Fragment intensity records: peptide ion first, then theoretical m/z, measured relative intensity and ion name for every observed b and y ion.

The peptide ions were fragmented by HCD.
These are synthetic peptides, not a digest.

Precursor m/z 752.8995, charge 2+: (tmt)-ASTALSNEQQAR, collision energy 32
175.12 <91> y1
246.16 <17> y2
301.21 <94> b1
374.21 <10> y3
388.24 <50> b2
489.29 <46> b3
502.27 <100> y4
560.32 <80> b4
631.32 <9> y5
673.41 <82> b5
745.36 <48> y6
760.44 <42> b6
832.39 <63> y7
874.48 <33> b7
945.47 <43> y8
1003.53 <76> b8
1016.51 <53> y9
1117.56 <41> y10
1131.58 <44> b9
1204.59 <90> y11
1259.64 <24> b10
1330.68 <45> b11

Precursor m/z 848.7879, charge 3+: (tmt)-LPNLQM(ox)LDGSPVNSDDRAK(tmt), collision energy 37
302.21 <31> y3^2
343.25 <100> b1
359.72 <32> y4^2
376.28 <31> y1
417.24 <3> y5^2
440.31 <4> b2
447.31 <26> y2
460.75 <2> y6^2
517.78 <3> y7^2
554.35 <49> b3
567.31 <2> y8^2
603.41 <31> y3
615.84 <28> y9^2
659.35 <5> y10^2
667.43 <21> b4
687.86 <33> y11^2
718.44 <32> y4
745.38 <6> y12^2
795.49 <19> b5
801.92 <3> y13^2
833.47 <4> y5
920.50 <6> y6
942.53 <1> b6
1034.54 <11> y7
1133.61 <4> y8
1170.64 <2> b8
1230.66 <21> y9
1317.70 <4> y10
1374.72 <23> y11
1489.74 <7> y12
1602.83 <3> y13

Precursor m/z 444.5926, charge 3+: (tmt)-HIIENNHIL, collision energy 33
132.10 <4> y1
184.12 <7> b1^2
240.66 <4> b2^2
245.19 <5> y2
297.20 <4> b3^2
361.72 <8> b4^2
367.23 <100> b1
382.24 <5> y3
418.75 <17> b5^2
475.77 <17> b6^2
480.31 <60> b2
496.29 <1> y4
544.30 <7> b7^2
593.40 <9> b3
610.33 <3> y5
739.37 <7> y6
836.48 <6> b5
852.46 <3> y7
950.53 <13> b6

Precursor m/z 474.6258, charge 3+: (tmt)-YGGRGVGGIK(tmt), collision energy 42
332.19 <15> b4^2
376.28 <100> y1
393.23 <15> b1
450.26 <8> b2
467.26 <9> b8^2
489.36 <16> y2
507.28 <17> b3
515.32 <17> y9^2
523.80 <5> b9^2
546.38 <20> y3
603.40 <67> y4
702.47 <5> y5
759.49 <16> y6

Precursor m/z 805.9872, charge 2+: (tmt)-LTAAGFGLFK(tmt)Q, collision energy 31
147.08 <5> y1
343.25 <76> b1
444.30 <46> b2
504.33 <36> y2
515.34 <55> b3
586.38 <62> b4
643.40 <26> b5
651.40 <34> y3
732.95 <100> b10^2
764.49 <10> y4
790.47 <34> b6
821.51 <47> y5
847.49 <21> b7
960.57 <22> b8
968.58 <18> y6
1025.60 <51> y7
1096.64 <41> y8
1107.64 <17> b9
1167.67 <30> y9
1268.72 <58> y10